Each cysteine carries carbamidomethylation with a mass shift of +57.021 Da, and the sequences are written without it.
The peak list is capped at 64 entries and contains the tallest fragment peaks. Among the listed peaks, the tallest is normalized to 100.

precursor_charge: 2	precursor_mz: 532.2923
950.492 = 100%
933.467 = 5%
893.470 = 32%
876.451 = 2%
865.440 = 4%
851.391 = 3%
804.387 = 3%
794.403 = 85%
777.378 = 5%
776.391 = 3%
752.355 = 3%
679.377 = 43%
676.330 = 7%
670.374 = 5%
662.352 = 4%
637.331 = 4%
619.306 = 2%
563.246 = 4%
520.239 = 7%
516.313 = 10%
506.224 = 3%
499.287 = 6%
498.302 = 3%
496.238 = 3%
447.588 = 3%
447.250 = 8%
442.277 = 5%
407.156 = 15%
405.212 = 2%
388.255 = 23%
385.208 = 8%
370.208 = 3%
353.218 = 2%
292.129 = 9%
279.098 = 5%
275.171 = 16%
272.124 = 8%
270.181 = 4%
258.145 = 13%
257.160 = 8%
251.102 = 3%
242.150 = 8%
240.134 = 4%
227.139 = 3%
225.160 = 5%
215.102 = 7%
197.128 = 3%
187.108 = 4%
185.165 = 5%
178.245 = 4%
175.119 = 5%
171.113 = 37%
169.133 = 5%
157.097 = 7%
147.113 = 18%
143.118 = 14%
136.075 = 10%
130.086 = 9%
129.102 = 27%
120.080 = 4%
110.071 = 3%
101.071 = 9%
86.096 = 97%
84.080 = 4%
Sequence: LGVDYQLQK [99%]
PTMs: none; Calculated monoisotopic mass: 1062.5710 Da; Mass error: -0.9 ppm; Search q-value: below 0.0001; Neutral mass: 1062.570 Da; Order taken from the database: none
Identified fragments: {"y1+": 147.113, "y2+": 275.171, "y3+": 388.255, "y4+": 516.313, "y5+": 679.377, "y6+": 794.403, "y7+": 893.470, "y8+": 950.492, "b2+": 171.113, "b3+": 270.181, "b4+": 385.208, "b6+": 676.330, "y1-H2O+": 129.102, "y1-NH3+": 130.086, "y2-H2O+": 257.160, "y2-NH3+": 258.145, "y4-H2O+": 498.302, "y4-NH3+": 499.287, "y5-NH3+": 662.352, "y6-H2O+": 776.391, "y6-NH3+": 777.378, "y7-NH3+": 876.451, "y8-NH3+": 933.467, "a2+": 143.118, "internal-GV": 157.097, "internal-VD-CO": 187.108, "internal-VD": 215.102, "internal-QL": 242.150, "internal-DY-CO": 251.102, "internal-GVD": 272.124, "internal-DY": 279.098, "internal-YQ": 292.129, "internal-QLQ": 370.208, "internal-YQL": 405.212, "internal-DYQ": 407.156, "internal-VDYQ": 506.224, "internal-DYQL": 520.239, "immonium K-NH3": 84.080, "immonium L/I": 86.096, "immonium Q": 101.071, "immonium Y": 136.075}

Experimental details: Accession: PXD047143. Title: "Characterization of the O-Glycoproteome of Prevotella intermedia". The sample was sourced from Prevotella intermedia ATCC 25611 = DSM 20706. Digested with trypsin. These spectra were measured on Orbitrap Fusion Lumos.